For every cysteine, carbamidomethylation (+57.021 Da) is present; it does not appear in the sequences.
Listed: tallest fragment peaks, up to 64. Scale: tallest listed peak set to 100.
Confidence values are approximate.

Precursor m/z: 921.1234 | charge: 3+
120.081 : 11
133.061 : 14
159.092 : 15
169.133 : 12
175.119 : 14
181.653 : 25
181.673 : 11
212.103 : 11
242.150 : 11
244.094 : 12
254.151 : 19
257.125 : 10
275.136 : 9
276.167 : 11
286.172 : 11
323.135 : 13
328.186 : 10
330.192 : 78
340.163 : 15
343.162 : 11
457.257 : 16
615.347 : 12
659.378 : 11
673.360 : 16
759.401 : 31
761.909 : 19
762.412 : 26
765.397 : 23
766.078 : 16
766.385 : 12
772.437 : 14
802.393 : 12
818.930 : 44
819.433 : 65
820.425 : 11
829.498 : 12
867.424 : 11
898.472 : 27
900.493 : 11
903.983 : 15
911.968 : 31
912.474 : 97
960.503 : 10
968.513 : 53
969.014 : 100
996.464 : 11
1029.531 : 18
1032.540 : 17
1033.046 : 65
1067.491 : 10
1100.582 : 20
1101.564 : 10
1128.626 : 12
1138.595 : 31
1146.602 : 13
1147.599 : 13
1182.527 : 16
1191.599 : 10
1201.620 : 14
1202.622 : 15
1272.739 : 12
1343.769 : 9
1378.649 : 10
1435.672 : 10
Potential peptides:
- NEVEINIACSLGM(ox)LTAEQVDQLAAR (0.90)
Mods: oxidation on M13; Mass error: +2.2 ppm; Measured neutral mass: 2760.348 Da; Stretches of unproven order: N1-E2, E4-L14, D20-A24
Peak annotations:
| m/z | ion |
|---|---|
| 175.119 | y1 |
| 244.094 | b2 |
| 328.186 | y6-18^2+ |
| 343.162 | b3 |
| 673.360 | y6 |
| 772.437 | y7 |
| 900.493 | y8 |
| 1029.531 | y9 |
| 1100.582 | y10 |
| 1201.620 | y11 |
| 1202.622 | y11 iso1 |

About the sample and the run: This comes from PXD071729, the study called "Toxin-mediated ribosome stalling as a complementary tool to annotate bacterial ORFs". The sample was taken from Mycobacterium tuberculosis H37Rv. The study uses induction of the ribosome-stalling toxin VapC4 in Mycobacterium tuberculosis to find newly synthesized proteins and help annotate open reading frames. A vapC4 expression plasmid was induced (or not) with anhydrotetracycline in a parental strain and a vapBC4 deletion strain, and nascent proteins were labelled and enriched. Digestion enzyme: trypsin. Analysis was carried out on Orbitrap Eclipse.